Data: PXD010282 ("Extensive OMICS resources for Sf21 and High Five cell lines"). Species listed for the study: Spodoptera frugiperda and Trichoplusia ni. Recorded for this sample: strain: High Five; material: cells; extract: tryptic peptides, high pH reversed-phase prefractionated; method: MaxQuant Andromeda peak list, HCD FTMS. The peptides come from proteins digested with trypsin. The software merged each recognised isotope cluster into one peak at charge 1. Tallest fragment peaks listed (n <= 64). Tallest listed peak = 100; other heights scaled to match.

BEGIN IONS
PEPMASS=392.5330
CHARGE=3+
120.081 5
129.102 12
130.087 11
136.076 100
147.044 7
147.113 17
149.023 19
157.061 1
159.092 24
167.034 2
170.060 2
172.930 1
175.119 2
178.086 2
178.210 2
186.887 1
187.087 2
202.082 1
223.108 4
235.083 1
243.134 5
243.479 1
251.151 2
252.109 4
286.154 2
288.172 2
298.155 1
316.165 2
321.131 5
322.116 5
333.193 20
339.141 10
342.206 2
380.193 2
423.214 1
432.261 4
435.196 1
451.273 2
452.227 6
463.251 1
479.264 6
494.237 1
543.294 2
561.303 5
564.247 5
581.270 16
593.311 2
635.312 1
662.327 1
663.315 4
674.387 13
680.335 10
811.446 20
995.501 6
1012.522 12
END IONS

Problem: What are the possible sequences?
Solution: YSNHLEVWK - 0.99

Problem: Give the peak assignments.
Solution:
  147.113 y1
  333.193 y2
  432.261 y3
  561.303 y4
  674.387 y5
  811.446 y6
  463.251 y7++
  1012.522 y8
  129.102 y1-H2O
  130.087 y1-NH3
  316.165 y2-NH3
  543.294 y4-H2O
  995.501 y8-NH3
  223.108 a2
  202.082 SN internal
  243.134 LE internal
  251.151 HL internal
  252.109 NH internal
  286.154 VW internal
  321.131 SNH-H2O internal
  339.141 SNH internal
  380.193 HLE internal
  452.227 SNHL internal
  479.264 HLEV internal
  494.237 NHLE internal
  136.076 imm(Y)
  159.092 imm(W)

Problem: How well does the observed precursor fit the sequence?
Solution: The theoretical m/z is 392.5330, which gives an error of +0.1 ppm.